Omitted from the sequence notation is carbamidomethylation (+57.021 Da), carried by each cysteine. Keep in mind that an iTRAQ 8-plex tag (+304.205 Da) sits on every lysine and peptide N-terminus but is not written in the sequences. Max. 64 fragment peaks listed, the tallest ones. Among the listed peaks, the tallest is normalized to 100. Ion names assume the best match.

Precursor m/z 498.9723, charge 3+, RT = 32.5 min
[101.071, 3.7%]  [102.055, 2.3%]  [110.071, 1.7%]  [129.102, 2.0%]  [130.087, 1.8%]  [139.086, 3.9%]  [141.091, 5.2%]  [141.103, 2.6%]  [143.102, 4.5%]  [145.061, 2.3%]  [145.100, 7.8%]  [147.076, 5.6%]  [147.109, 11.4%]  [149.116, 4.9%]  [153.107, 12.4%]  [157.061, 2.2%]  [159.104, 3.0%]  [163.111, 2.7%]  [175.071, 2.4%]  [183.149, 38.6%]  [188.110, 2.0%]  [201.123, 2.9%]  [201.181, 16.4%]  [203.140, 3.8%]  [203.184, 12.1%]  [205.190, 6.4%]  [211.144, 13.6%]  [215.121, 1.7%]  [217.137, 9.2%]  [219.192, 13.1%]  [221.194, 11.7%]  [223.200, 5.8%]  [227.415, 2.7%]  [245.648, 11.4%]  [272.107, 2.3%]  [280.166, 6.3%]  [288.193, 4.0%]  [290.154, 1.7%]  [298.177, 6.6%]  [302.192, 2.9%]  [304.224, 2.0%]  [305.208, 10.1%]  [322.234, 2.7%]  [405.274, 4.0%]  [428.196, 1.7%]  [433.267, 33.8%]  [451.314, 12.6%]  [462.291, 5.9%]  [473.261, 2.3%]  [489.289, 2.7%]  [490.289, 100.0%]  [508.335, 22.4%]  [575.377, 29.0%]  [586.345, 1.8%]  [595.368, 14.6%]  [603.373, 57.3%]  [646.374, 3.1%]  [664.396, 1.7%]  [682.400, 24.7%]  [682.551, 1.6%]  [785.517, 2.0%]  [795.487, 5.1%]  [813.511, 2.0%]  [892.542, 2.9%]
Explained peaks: immonium Q 101.071, internal SG 145.061, internal SS-CO 147.076, internal SS-H2O 157.061, internal SS 175.071, internal LP-CO 183.149, internal LS 201.123, internal LP 211.144, tag ion 305.208, a1 405.274, b1 433.267, y1 451.314, a2 462.291, b2-NH3 473.261, b2 490.289, y2 508.335, a3 575.377, b3-NH3 586.345, y3 595.368, b3 603.373, y4-H2O 664.396, y4 682.400, a5 785.517, y5 795.487, b5 813.511, y6 892.542
Assignment: QGLPLSSGK
Chance of being right: 99%
Other candidates: nothing close
Modifications: only the fixed ones; Mass error: -5.1 ppm; Matched intensity: 67%; Cleavages seen: 8 of 8; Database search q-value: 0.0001

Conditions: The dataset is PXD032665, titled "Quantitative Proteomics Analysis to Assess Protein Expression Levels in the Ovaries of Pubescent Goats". Source organism: Capra hircus. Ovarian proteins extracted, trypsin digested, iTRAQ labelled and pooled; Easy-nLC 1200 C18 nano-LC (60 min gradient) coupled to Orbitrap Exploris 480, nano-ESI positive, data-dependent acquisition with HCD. Recorded for this sample: strain: Anhui white goat; material: ovary; itraq mix: prepubertal and pubertal ovaries. Protease used: trypsin.